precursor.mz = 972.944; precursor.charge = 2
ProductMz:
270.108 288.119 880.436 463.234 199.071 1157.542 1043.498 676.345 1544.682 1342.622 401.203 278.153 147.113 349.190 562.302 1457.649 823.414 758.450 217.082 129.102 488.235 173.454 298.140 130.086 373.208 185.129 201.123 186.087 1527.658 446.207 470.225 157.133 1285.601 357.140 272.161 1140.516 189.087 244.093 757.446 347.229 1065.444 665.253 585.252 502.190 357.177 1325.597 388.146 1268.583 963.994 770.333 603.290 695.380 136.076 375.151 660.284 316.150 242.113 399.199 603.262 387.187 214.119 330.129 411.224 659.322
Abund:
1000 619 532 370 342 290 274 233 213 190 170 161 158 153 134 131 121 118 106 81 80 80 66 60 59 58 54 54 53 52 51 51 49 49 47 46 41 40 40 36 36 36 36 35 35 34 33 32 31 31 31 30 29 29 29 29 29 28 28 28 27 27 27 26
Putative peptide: DTALSN[Deamidated]GQNYGFNVNAMK
How sure: very high
Bonds covered: 16 of 17
From protein: L-proline glycine betaine binding ABC transporter protein ProX (proX, A0AA86AIF1)
Measured neutral mass: 1943.873 Da
Order not fixed by the main ion series: D1-T2
Fragment assignments: 147.113 = y(1), 278.153 = y(2), 349.190 = y(3), 463.234 = y(4), 562.302 = y(5), 676.345 = y(6), 823.414 = y(7), 880.436 = y(8), 1043.498 = y(9), 1157.542 = y(10), 1285.601 = y(11), 1342.622 = y(12), 1457.649 = y(13), 1544.682 = y(14), 217.082 = b(2), 288.119 = b(3), 401.203 = b(4), 488.235 = b(5), 603.262 = b(6), 660.284 = b(7), 1065.444 = b(10), 129.102 = y(1)-H2O, 130.086 = y(1)-NH3, 446.207 = y(4)-NH3, 659.322 = y(6)-NH3, 1140.516 = y(10)-NH3, 1268.583 = y(11)-NH3, 1325.597 = y(12)-NH3, 1527.658 = y(14)-NH3, 199.071 = b(2)-H2O, 270.108 = b(3)-H2O, 470.225 = b(5)-H2O, 585.252 = b(6)-H2O, 770.333 = b(8)-H2O, 189.087 = a(2), 373.208 = a(4), 157.133 = int(AL-CO), 185.129 = int(AL), 186.087 = int(GQ), 201.123 = int(LS), 214.119 = int(NV), 272.161 = int(ALS), 298.140 = int(LSN[Deamidated]-H2O), 316.150 = int(LSN[Deamidated]), 387.187 = int(ALSN[Deamidated]), 388.146 = int(SN[Deamidated]GQ), 399.199 = int(NVNA), 136.076 = Y immonium

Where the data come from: The study's record names Sulfurospirillum multivorans and Sulfurospirillum cavolei NBRC 109482. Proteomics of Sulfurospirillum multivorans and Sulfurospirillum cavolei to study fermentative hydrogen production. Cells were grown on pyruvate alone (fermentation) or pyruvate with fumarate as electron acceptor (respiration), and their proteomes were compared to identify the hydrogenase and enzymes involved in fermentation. Sample conditions: material: cells; extract: crude extract, short SDS gel cleanup. The digest was prepared with trypsin. Acquisition details: instrument Orbitrap Fusion, fragmentation HCD.